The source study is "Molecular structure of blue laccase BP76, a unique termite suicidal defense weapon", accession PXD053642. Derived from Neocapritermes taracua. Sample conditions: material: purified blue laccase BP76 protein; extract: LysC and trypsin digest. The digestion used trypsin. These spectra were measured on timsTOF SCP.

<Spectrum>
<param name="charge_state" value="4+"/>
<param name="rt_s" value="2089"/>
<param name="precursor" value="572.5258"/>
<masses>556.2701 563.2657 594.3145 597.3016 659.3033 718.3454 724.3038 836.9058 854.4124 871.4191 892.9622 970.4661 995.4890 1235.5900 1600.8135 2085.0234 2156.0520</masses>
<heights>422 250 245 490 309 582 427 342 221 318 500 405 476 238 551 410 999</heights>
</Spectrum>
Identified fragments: 871.42 (y7) | 1600.81 (y13) | 892.96 (y15^2) | 2085.02 (y18) | 2156.05 (y19) | 659.30 (b12^2) | 854.41 (y7-17)
Assignment: MAGNELAIHWHGVFQKGTQY (0.85)
Mods: none
Calculated mass: 2286.1004 Da
Bonds covered: 6 of 19
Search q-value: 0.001
From protein: Laccase BP76 (A0A0S3AND7)